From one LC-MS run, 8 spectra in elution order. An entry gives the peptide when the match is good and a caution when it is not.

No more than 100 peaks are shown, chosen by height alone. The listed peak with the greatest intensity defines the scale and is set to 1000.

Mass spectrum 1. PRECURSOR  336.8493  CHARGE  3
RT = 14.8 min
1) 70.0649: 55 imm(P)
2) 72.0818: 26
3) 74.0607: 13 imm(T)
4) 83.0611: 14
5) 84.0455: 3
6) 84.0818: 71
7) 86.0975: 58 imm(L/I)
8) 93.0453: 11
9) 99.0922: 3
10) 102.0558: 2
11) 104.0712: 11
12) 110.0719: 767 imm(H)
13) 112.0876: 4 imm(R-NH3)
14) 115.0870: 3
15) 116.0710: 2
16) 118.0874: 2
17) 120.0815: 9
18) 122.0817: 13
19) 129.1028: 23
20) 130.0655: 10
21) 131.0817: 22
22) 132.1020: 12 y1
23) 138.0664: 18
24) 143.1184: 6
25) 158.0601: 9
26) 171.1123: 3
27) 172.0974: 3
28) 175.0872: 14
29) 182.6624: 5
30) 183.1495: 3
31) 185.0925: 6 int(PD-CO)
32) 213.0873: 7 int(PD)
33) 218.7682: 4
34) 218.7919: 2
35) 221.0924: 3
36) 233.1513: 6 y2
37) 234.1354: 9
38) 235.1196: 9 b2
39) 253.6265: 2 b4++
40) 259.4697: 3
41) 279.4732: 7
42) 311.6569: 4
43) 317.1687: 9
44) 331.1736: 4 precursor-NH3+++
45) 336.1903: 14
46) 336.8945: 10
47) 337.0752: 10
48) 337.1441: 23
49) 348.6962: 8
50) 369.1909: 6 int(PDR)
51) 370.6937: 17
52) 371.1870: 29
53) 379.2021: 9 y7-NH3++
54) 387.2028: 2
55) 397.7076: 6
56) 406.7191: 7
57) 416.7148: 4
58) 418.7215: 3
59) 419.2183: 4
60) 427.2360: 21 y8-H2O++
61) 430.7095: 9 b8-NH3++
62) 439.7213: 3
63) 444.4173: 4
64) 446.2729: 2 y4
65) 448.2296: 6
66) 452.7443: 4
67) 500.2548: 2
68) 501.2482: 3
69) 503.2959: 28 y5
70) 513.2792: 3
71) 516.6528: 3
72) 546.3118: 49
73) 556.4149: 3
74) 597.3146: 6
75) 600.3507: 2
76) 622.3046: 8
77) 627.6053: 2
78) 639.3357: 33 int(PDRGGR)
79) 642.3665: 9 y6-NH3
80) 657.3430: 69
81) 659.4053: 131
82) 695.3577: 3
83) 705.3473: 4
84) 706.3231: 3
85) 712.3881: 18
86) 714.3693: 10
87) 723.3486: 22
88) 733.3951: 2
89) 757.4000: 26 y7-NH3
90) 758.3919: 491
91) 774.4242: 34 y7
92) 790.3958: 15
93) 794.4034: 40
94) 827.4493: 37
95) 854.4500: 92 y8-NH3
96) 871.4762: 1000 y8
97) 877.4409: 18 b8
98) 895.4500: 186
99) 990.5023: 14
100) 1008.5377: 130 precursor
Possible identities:
* HPDRGGRTL | high
Matched intensity: 59% | From protein: Structure-specific endonuclease subunit SLX4 (SLX4, Q8IY92) | Protein's organism: Homo sapiens | Precursor neutral mass: 1007.526 Da

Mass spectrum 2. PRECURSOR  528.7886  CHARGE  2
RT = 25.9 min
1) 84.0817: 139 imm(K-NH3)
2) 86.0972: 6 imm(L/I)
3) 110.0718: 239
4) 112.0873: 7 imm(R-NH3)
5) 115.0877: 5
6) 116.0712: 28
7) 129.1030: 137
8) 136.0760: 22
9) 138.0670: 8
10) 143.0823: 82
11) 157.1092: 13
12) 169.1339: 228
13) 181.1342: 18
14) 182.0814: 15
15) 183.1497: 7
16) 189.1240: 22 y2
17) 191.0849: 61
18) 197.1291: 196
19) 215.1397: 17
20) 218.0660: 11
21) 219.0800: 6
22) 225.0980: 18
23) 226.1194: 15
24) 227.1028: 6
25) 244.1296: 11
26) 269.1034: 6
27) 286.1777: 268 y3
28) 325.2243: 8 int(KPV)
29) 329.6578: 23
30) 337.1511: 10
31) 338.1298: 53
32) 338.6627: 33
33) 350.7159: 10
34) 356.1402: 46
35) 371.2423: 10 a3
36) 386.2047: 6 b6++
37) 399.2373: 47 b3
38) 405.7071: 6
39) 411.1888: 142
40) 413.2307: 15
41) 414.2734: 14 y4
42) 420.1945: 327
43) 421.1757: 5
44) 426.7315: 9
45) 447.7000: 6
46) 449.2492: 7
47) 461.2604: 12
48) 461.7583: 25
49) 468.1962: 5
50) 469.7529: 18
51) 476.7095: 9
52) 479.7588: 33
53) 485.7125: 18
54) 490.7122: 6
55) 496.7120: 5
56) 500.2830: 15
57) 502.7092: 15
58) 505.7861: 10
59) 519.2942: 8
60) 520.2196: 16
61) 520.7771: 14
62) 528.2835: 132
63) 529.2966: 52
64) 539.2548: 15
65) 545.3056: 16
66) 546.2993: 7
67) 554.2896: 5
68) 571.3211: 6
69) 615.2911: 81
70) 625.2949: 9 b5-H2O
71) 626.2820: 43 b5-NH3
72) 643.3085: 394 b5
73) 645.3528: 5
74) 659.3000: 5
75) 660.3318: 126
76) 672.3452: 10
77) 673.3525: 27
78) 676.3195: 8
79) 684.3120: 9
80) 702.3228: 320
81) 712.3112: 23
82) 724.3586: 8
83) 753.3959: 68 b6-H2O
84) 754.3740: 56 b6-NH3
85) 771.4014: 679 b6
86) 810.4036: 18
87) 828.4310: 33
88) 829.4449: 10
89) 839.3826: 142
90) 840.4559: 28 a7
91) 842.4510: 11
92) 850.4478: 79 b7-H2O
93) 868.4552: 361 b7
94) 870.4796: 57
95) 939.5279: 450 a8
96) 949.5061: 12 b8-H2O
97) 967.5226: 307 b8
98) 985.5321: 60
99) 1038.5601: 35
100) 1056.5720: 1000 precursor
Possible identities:
* REIEDKPVA | high
Matched intensity: 55% | From protein: Nesprin-1 (SYNE1, Q8NF91) | Protein's organism: Homo sapiens | Precursor neutral mass: 1055.563 Da

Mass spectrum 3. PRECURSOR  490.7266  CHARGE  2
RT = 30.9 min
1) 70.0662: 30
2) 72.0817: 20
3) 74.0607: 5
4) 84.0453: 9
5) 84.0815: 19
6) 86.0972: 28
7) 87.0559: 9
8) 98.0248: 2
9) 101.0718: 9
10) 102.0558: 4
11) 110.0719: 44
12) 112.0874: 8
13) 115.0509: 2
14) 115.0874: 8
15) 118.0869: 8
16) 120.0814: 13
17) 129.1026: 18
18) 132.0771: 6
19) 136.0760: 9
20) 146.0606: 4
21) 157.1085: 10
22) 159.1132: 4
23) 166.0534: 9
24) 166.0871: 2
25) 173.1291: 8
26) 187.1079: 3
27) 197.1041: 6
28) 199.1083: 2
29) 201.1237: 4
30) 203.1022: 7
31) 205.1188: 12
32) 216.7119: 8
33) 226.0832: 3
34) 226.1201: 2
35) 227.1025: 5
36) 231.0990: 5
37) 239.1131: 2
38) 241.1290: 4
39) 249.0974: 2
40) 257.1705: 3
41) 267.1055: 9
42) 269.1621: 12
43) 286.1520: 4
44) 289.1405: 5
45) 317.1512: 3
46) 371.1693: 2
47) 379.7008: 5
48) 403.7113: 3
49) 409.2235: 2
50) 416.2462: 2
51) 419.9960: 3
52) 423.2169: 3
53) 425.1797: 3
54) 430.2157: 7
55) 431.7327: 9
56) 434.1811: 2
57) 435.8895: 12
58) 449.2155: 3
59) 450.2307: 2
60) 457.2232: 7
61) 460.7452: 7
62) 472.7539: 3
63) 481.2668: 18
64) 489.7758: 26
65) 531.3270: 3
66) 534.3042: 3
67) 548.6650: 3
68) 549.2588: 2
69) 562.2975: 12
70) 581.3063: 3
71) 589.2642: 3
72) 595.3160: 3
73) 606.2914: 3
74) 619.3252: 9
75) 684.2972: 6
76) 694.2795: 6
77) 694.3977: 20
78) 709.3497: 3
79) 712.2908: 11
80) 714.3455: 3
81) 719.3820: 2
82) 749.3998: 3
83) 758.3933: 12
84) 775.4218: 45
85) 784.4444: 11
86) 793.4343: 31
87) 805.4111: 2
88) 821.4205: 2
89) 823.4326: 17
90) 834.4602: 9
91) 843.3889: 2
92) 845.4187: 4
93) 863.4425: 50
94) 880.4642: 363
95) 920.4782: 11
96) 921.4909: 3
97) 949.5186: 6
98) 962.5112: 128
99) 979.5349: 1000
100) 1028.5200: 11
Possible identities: unknown
Precursor neutral mass: 979.439 Da
Seems to contain ions of: REYIGRSV (2+, m/z 490.27): 118.0869: y1, 205.1188: y2, 286.1520: b2, 449.2155: b3, 531.3270: y5, 562.2975: b4, 775.4218: b6, 823.4326: y7

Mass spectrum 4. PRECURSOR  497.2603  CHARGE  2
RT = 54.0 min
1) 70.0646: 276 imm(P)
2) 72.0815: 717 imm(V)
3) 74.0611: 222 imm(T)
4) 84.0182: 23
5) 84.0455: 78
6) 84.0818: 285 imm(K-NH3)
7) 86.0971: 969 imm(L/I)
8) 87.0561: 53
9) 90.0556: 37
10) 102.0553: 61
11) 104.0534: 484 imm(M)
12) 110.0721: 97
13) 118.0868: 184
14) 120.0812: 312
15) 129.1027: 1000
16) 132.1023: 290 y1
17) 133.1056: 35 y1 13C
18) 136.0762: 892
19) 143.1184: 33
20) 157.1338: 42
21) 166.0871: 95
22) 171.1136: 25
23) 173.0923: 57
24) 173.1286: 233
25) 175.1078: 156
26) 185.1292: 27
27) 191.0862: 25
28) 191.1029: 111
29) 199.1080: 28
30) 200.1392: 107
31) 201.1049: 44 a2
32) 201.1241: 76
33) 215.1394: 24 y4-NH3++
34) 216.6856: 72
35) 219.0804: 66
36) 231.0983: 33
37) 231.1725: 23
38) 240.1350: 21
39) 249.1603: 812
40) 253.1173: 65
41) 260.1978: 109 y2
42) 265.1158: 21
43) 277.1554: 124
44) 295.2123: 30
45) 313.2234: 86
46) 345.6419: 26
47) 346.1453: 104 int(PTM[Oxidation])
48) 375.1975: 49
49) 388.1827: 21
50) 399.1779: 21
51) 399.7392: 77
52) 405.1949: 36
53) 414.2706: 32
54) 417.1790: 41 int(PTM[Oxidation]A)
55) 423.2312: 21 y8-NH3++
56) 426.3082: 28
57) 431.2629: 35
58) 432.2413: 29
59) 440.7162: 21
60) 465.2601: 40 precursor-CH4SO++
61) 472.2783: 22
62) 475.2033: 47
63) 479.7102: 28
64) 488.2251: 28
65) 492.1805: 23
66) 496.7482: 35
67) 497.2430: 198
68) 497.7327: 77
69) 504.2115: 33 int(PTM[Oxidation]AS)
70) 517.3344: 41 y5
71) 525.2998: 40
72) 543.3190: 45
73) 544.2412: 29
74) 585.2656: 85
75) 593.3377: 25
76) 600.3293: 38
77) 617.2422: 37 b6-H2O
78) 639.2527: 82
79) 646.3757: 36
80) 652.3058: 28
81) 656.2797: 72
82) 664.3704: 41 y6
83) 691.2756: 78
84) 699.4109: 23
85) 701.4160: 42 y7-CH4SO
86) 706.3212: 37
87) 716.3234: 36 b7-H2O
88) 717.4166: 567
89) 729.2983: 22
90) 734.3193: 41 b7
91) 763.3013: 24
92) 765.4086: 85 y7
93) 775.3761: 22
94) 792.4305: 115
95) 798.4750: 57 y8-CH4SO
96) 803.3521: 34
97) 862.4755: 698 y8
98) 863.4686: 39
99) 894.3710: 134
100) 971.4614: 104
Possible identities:
* MPTM[Oxidation]ASVKL | moderate
Precursor neutral mass: 992.506 Da

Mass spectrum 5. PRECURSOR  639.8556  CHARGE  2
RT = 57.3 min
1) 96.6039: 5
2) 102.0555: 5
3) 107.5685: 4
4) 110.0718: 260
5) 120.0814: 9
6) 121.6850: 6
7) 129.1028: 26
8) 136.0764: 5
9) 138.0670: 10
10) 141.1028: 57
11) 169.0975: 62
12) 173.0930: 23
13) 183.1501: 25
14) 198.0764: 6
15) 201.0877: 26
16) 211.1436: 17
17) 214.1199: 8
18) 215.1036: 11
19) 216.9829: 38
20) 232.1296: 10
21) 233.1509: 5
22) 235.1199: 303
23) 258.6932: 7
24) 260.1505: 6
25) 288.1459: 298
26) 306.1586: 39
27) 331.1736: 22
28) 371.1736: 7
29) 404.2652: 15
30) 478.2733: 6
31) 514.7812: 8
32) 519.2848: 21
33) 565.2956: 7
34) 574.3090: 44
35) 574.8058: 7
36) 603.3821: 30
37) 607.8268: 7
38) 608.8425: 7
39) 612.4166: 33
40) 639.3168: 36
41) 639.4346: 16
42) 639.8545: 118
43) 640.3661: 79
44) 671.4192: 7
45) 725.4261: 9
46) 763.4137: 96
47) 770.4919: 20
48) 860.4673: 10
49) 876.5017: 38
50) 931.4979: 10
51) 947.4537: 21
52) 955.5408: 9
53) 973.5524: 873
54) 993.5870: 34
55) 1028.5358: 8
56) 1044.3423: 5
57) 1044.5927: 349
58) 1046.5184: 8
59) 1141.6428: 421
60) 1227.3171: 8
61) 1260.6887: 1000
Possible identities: unidentified
Precursor neutral mass: 1277.697 Da

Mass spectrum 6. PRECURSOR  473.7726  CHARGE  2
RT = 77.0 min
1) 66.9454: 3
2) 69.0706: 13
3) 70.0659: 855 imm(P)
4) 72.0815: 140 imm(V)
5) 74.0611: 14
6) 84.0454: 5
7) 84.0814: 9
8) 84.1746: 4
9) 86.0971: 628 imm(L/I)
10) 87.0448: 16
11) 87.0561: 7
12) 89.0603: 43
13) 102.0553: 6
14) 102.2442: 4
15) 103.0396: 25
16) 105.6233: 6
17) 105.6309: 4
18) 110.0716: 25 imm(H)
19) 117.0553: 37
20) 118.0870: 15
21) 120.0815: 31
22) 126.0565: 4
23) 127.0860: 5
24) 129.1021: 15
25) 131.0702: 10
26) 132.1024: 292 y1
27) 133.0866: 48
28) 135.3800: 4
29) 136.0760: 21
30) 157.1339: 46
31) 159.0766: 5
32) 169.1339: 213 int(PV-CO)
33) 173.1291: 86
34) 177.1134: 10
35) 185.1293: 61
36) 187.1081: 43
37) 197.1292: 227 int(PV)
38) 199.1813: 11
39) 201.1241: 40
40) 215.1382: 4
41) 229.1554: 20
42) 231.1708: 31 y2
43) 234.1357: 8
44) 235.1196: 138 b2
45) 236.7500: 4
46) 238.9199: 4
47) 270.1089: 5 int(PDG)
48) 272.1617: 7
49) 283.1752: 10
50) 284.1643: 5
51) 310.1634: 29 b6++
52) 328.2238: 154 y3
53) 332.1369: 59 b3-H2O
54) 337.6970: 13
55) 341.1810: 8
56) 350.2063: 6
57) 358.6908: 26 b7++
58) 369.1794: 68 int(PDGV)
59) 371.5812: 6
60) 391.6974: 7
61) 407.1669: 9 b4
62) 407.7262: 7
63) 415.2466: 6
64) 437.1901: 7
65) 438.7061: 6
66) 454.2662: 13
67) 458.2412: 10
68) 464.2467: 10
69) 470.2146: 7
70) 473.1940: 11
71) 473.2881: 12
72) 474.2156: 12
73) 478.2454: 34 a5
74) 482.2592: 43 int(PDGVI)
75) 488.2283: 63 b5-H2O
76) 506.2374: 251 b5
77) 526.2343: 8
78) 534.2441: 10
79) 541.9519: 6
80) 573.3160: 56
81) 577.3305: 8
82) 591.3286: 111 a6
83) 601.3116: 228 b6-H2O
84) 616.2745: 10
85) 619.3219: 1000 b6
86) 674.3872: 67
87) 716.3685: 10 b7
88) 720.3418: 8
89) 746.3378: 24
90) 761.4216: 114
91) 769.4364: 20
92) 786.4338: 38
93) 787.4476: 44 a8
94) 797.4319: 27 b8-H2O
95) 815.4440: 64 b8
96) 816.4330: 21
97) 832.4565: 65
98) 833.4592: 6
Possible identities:
* HPDGVIPVL | high
Matched intensity: 78% | From protein: NADH dehydrogenase [ubiquinone] iron-sulfur protein 3, mitochondrial (NDUFS3, O75489) | Protein's organism: Homo sapiens | Precursor neutral mass: 945.531 Da

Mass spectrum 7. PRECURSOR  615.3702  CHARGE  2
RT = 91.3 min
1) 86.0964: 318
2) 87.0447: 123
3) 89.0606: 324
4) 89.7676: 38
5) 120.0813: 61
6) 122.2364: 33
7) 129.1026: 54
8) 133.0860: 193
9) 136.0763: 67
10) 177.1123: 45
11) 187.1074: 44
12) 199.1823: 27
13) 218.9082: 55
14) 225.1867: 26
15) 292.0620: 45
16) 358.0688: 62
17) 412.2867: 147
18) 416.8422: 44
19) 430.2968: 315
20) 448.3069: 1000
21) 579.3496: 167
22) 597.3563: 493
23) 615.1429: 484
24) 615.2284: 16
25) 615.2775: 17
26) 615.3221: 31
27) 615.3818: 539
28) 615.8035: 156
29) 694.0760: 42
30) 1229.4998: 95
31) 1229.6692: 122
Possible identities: no confident match
Precursor neutral mass: 1228.726 Da

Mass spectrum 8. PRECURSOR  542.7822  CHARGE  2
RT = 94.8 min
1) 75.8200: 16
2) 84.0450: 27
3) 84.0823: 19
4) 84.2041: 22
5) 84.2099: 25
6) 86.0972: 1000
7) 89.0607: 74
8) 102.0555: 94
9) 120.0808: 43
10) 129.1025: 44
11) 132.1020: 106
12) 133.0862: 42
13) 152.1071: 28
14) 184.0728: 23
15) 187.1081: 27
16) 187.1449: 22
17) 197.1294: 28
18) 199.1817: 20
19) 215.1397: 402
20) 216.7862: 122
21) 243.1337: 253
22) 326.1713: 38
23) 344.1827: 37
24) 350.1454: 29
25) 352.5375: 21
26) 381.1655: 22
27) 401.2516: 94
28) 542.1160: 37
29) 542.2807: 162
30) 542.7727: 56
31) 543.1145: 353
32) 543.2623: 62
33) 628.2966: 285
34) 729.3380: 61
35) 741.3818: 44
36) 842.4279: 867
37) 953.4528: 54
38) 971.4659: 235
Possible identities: unassigned
Precursor neutral mass: 1083.550 Da

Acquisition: Organism(s): Homo sapiens. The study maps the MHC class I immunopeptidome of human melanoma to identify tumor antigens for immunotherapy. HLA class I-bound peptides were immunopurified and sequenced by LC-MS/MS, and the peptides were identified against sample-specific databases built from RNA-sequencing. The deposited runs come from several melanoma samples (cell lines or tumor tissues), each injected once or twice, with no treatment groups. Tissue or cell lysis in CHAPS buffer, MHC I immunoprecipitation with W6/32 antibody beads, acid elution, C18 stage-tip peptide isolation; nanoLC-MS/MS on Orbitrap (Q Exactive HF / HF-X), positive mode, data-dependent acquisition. Conditions of this sample: extract: MHC class I immunoprecipitated peptides. Enzyme: none (no digestion step).